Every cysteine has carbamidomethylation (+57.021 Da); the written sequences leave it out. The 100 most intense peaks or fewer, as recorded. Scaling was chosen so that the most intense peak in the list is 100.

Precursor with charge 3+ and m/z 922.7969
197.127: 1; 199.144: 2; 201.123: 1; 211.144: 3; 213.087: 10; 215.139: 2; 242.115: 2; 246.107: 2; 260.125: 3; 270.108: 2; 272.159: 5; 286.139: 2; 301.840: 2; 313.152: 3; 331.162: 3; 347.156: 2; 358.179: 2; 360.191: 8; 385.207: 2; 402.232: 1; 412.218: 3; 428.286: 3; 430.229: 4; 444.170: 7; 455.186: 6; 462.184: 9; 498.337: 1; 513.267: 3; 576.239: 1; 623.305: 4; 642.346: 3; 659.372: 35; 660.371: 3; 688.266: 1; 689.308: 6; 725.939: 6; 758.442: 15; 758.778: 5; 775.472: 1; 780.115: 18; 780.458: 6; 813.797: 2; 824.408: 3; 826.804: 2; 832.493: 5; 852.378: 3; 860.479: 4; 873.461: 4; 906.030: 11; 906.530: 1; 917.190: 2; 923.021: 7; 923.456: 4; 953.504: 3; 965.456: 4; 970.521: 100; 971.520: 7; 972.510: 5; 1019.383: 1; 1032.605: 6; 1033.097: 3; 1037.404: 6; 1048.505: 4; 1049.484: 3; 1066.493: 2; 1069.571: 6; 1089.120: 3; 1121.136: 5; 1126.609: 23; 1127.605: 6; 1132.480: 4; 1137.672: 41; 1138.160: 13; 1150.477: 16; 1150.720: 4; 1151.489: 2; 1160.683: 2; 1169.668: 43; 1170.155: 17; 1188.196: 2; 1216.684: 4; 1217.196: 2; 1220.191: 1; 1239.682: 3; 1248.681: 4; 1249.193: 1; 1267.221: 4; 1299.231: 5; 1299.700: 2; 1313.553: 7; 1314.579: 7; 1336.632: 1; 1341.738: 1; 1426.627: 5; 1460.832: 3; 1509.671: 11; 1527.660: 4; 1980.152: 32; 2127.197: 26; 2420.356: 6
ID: SSATDPESN(deam)FIYLTIGVPDVPTSNLK
Confidence: fairly high
PTMs: deamidation on N9; Monoisotopic mass: 2765.3647 Da; Precursor error: +1.5 ppm; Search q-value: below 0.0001; Protein: CS domain-containing protein (SMACR_02474, A0A8S8ZKS4); Taxon: Sordaria macrospora; Neutral mass: 2765.369 Da
Explained peaks: 659.372 -> y6; 758.442 -> y7; 873.461 -> y8; 970.521 -> y9; 1069.571 -> y10; 1126.609 -> y11; 1239.682 -> y12; 246.107 -> b3; 347.156 -> b4; 462.184 -> b5; 688.266 -> b7; 1037.404 -> b10; 1150.477 -> b11; 1313.553 -> b12; 1426.627 -> b13; 1527.660 -> b14; 642.346 -> y6-NH3; 953.504 -> y9-NH3; 444.170 -> b5-H2O; 1019.383 -> b10-H2O; 1132.480 -> b11-H2O; 1509.671 -> b14-H2O; 197.127 -> internal VP; 213.087 -> internal DP; 215.139 -> internal LT; 242.115 -> internal SAT-H2O; 260.125 -> internal SAT; 272.159 -> internal TIG; 286.139 -> internal PTS; 385.207 -> internal VPTS; 513.267 -> internal PTSNL; 689.308 -> internal PESN(deam)FI; 660.371 -> y6+i; 971.520 -> y9+i; 1127.605 -> y11+i; 1151.489 -> b11+i

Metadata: Species of origin: Sordaria macrospora. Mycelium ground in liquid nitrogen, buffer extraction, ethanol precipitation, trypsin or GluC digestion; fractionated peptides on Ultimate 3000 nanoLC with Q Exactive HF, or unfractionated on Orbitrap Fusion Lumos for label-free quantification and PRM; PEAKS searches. The sample: strain: R19027 (wild type); genotype: wild type; genome: PRJNA391581; material: mycelium; time: 7 days; medium: BMM liquid medium; method: trypsin digestion, pH 8. The digest was prepared with trypsin.